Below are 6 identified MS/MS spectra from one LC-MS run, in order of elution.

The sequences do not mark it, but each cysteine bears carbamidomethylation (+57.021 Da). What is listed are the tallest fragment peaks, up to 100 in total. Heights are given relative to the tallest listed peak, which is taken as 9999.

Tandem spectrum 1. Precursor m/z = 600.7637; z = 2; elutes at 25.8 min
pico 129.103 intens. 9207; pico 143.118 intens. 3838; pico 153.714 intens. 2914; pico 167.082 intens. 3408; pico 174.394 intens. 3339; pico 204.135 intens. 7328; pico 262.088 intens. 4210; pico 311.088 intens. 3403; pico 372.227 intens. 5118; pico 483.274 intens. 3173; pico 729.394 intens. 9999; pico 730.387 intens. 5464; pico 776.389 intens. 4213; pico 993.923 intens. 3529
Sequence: M(+15.99)NYGASLEDGK
Probability correct: 90%
Mods: oxidation on M1
Intensity explained: 36%
Ions assigned:
129.103  y1-H2O
204.135  y2
262.088  b2
776.389  y8

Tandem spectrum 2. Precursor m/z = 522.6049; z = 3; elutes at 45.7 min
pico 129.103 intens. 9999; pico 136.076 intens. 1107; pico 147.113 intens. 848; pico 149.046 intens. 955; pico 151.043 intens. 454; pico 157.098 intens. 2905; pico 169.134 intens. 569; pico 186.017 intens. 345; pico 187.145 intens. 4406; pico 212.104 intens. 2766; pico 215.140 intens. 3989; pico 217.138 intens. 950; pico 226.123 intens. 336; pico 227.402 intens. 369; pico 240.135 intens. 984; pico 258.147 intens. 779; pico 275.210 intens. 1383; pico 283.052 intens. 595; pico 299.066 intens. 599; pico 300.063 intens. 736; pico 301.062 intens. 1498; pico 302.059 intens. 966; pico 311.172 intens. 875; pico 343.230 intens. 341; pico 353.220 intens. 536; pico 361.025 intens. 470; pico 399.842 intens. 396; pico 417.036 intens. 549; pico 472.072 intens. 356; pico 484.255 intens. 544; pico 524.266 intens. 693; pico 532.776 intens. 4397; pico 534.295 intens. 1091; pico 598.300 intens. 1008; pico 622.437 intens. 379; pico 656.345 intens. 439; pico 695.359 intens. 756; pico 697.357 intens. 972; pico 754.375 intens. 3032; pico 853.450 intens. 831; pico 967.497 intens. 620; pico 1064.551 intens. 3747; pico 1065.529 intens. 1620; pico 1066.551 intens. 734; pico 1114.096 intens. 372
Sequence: GVTLMPNVGYGSDKK
Probability correct: 99%
Mods: none
Intensity explained: 77%
Ions assigned:
129.103  a2
136.076  Imm-Y
147.113  y1
157.098  b2
187.145  internal TL-CO
212.104  internal PN
215.140  internal TL
240.135  b3-H2O
258.147  b3
275.210  y2
311.172  internal PNV
353.220  b4-H2O
484.255  y9^2
524.266  y10-NH3^2
532.776  y10^2
534.295  y5
598.300  y11^2
695.359  b7-H2O
697.357  y6
754.375  y7
853.450  y8
967.497  y9
1064.551  y10

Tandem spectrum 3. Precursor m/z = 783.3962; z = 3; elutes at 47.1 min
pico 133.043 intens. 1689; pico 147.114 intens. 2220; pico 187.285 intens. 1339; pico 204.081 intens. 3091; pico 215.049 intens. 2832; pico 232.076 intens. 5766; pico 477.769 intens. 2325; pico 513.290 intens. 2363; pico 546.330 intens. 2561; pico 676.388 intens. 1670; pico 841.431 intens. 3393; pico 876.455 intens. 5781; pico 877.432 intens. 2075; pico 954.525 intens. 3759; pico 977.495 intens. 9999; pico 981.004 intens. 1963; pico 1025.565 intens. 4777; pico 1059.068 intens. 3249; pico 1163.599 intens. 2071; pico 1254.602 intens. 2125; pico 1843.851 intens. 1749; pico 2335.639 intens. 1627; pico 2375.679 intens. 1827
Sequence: ACGVTRPVIACSVTSNEASQLK
Probability correct: 90%
Mods: only the fixed ones
Intensity explained: 81%
Ions assigned:
133.043  Imm-C(cam)
147.114  y1
204.081  a2
232.076  b2
477.769  b9^2
513.290  b10^2
546.330  y5
841.431  b8
876.455  y8
954.525  b9
977.495  y9
981.004  y18^2
1025.565  b10
1059.068  y20^2
1163.599  y11
1254.602  b12-H2O

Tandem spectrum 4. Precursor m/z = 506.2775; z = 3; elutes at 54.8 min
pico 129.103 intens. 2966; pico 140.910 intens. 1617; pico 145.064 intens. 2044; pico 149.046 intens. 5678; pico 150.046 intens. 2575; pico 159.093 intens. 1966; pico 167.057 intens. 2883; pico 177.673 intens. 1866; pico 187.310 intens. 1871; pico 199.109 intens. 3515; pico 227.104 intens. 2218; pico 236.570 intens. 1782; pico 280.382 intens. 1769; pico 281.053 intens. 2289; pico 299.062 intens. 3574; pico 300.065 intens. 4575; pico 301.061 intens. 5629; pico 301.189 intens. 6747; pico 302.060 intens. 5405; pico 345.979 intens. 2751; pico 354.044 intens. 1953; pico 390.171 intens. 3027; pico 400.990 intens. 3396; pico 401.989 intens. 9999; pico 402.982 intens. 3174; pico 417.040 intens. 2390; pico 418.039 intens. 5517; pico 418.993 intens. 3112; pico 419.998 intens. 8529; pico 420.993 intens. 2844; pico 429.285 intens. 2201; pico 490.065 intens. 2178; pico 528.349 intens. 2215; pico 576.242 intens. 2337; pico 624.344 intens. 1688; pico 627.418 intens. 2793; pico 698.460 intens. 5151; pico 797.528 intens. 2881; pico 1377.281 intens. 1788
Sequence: GSPEYWVAVVKPGK
Probability correct: 99%
Mods: none
Intensity explained: 22%
Ions assigned:
129.103  y1-H2O
145.064  b2
159.093  Imm-W
301.189  y3
429.285  y4
528.349  y5
627.418  y6
698.460  y7
797.528  y8

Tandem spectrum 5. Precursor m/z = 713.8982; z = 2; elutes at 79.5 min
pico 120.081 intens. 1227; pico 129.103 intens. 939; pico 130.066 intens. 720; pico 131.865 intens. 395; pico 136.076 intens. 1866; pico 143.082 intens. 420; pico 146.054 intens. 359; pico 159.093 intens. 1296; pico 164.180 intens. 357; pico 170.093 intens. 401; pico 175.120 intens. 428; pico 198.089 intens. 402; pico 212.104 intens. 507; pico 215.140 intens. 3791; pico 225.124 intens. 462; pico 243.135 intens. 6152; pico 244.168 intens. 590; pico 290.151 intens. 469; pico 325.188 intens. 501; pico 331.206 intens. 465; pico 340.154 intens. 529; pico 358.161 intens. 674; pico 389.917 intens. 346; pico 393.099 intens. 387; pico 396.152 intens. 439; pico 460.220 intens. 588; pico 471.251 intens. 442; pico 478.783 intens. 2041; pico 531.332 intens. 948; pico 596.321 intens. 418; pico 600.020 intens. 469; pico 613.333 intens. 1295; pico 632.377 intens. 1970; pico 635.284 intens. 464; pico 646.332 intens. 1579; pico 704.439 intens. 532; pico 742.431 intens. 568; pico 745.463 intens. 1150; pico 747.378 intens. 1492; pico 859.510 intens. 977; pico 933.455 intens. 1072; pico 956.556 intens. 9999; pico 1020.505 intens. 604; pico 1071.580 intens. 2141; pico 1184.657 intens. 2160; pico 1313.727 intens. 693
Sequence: IELDPNLTSLVGR
Probability correct: 99%
Mods: none
Intensity explained: 65%
Ions assigned:
175.120  y1
212.104  internal PN
215.140  a2
225.124  b2-H2O
243.135  b2
325.188  internal PNL
331.206  y3
340.154  internal ELD-H2O
358.161  internal ELD
471.251  b4
478.783  y9^2
531.332  y5
632.377  y6
745.463  y7
859.510  y8
956.556  y9
1071.580  y10
1184.657  y11
1313.727  y12

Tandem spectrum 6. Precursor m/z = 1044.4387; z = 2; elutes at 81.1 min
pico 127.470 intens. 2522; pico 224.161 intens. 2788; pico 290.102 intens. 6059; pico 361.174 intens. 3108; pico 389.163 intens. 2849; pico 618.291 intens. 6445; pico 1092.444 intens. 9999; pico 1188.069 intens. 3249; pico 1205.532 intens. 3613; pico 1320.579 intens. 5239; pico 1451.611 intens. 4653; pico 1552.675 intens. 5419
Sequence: SSDVFTMDLSEEEPCWR
Probability correct: 90%
Mods: only the fixed ones
Intensity explained: 85%
Ions assigned:
290.102  b3
361.174  a4
389.163  b4
618.291  y4
1092.444  y8
1205.532  y9
1320.579  y10
1451.611  y11
1552.675  y12

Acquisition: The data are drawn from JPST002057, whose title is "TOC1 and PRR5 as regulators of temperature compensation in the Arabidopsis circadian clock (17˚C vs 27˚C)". The sample under study is from Arabidopsis thaliana. The study asks how the Arabidopsis circadian clock keeps a near-24 h period across ambient temperatures, focusing on the clock repressors TOC1 and PRR5 and their temperature-dependent ubiquitination and degradation by the E3 ligase LKP2. The proteins underwent trypsin digestion. Fragmentation: HCD; instrument: Orbitrap Exploris 480.